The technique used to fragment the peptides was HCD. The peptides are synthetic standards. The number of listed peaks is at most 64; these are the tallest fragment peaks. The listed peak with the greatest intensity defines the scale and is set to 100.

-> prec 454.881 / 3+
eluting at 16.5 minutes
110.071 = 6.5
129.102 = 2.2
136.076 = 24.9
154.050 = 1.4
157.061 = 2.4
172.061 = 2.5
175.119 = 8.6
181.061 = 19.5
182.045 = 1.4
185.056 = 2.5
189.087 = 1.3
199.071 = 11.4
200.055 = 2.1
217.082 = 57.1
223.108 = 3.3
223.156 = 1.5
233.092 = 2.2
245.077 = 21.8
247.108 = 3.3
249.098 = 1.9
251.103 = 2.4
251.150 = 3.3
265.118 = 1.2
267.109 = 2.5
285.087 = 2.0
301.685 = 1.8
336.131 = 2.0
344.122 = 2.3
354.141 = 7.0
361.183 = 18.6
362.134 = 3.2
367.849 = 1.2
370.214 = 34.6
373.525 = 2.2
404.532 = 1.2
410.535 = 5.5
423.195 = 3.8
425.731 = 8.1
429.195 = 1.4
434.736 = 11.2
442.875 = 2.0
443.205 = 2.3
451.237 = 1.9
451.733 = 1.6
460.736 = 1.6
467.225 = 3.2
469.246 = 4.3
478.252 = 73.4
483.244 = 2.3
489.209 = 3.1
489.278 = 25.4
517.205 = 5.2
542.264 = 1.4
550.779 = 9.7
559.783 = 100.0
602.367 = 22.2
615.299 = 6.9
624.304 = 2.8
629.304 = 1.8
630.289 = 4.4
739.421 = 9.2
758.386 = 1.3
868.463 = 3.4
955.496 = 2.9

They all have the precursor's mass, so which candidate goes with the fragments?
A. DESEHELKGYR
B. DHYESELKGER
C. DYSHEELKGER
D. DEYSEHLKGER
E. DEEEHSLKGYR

Choice D, DEYSEHLKGER.

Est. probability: 99%
Assigned peaks: [(110.071, "immonium H"), (136.076, "immonium Y"), (175.119, "y1"), (217.082, "a2"), (223.108, "int(YS-CO)"), (223.156, "int(HL-CO)"), (233.092, "int(YS-H2O)"), (245.077, "b2"), (249.098, "int(EH-H2O)"), (251.103, "int(YS)"), (251.150, "int(HL)"), (267.109, "int(EH)"), (301.685, "y5++"), (336.131, "int(SEH-H2O)"), (354.141, "int(SEH)"), (361.183, "y3"), (370.214, "y6++"), (373.525, "y9+++"), (425.731, "y7-H2O++"), (434.736, "y7++"), (467.225, "int(SEHL)"), (469.246, "y8-H2O++"), (478.252, "y8++"), (489.278, "y4"), (517.205, "int(YSEH)"), (550.779, "y9-H2O++"), (559.783, "y9++"), (602.367, "y5"), (615.299, "y10-H2O++"), (624.304, "y10++"), (739.421, "y6"), (868.463, "y7"), (955.496, "y8")]